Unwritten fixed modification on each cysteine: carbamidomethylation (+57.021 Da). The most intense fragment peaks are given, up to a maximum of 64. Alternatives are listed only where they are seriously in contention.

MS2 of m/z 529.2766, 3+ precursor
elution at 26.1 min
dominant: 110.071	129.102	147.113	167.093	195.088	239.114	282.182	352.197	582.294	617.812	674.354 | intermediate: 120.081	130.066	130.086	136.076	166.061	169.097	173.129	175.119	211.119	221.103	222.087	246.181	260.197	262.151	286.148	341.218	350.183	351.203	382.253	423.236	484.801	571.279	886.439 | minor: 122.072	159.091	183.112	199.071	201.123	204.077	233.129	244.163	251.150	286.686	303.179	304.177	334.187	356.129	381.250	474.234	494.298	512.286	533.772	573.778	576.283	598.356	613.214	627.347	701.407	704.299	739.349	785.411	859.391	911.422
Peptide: THLAPYSDELRQR
Assignment confidence: high
Modified residues: none
Calculated mass: 1584.8009 Da
Intensity explained: 54%
Backbone bonds with an ion: 8 of 12
Protein's organism: Homo sapiens
Fragment annotation:
y1	175.12
y2	303.18
y4++	286.69
y5	701.41
y5++	351.20
y8++	533.77
y9++	582.29
y10++	617.81
y11++	674.35
b2	239.11
b3	352.20
b4	423.24
y2-NH3	286.15
y7-NH3	886.44
y9-NH3++	573.78
b2-H2O	221.10
b3-H2O	334.19
a2	211.12
int AP	169.10
int HL	251.15
int LAP	282.18
imm(H)	110.07
imm(Y)	136.08

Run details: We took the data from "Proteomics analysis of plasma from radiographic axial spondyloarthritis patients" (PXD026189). Organism of origin: Homo sapiens. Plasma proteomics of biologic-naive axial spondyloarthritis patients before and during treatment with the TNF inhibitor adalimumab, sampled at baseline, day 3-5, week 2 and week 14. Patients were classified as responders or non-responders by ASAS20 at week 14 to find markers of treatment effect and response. Sample details: material: depleted plasma; treatment: adalimumab; clinical group: axial spondyloarthritis, non-responder. Proteolysis: trypsin. Note that the instrument was Q Exactive HF.